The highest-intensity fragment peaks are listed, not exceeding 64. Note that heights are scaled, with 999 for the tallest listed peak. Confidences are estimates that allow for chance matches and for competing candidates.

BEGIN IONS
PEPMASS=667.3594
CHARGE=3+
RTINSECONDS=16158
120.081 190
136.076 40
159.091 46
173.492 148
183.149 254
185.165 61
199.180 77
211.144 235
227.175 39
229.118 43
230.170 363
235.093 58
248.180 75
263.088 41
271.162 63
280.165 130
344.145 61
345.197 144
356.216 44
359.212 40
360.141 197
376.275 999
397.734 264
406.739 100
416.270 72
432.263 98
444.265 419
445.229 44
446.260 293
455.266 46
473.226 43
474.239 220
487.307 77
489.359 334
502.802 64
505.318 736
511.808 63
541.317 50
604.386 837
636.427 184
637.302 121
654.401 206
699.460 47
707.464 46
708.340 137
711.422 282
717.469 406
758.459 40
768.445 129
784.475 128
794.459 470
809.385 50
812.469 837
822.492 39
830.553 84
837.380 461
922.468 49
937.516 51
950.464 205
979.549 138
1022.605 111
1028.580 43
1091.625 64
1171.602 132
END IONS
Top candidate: [+229.1629]-EN[+0.9840]YAELLDDAFLK[+229.1629] (0.99)
Intensity explained: 31% | Bonds covered: 12 of 12 | Neutral mass: 1999.056 Da | Order not fixed by the main ion series: none
Fragment ions: immonium F at 120.08 | immonium Y at 136.08 | intact tag at 230.17 | int. LDD at 344.15 | int. ELL at 356.22 | b1 at 359.21 | y1 at 376.28 | b2 at 474.24 | y2 at 489.36 | y3 at 636.43 | b3 at 637.30 | y4 at 707.46 | b4 at 708.34 | a5 at 809.39 | y5 at 822.49 | b5 at 837.38 | a6 at 922.47 | y6 at 937.52 | b6 at 950.46

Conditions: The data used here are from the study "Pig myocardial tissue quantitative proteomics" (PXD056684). The analysed material came from Sus scrofa domesticus. Experimental condition: strain: Large White; material: myocardial tissue. Digested with trypsin. How were the spectra acquired? On Orbitrap Fusion, using HCD.